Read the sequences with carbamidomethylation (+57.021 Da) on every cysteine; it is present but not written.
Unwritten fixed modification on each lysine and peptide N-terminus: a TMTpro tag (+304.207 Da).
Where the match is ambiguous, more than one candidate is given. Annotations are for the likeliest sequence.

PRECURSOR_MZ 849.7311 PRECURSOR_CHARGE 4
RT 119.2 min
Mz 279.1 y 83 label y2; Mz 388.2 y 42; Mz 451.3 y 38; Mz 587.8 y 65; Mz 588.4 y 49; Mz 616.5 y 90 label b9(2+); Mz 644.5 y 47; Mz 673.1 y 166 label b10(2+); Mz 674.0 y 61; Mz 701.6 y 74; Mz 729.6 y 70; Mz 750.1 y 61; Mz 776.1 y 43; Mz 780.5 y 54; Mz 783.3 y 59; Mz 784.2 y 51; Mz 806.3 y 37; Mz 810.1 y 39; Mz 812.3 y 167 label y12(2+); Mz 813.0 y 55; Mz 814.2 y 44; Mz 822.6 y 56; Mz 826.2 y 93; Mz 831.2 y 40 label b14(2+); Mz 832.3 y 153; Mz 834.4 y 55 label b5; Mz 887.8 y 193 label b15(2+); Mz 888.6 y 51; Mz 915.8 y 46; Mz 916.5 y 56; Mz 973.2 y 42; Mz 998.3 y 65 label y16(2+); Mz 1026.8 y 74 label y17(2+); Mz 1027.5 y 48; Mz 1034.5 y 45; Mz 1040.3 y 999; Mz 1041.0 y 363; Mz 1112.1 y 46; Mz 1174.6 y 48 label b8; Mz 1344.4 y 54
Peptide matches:
#1 TITDVINIGIGGSDLGPLMVTEALKPY (90%)
Modifications: only the fixed ones; Chemical formula: C141[13C]14H257N31[15N]4O46S; Observed mass: 3394.895 Da

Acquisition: The sample is from Homo sapiens. Retina punches were lysed in SDS/TEAB by bead beating and sonication, then S-Trap trypsin digested and TMTpro 16-plex labelled. The mixture was split into 20 online high-pH fractions, then run on low-pH 140-min RP LC on an Orbitrap Eclipse with SPS-MS3. The sample: material: retina (macular punch inferior to fovea); mixed in multiplex: post-mortem interval 12 h and 18 h, 7 donors; fraction: high pH fraction 34% acetonitrile. The proteins underwent trypsin digestion. Peptides were fragmented with CID and the spectra were recorded on Orbitrap Eclipse. Fragment tolerance: 0.5 m/z.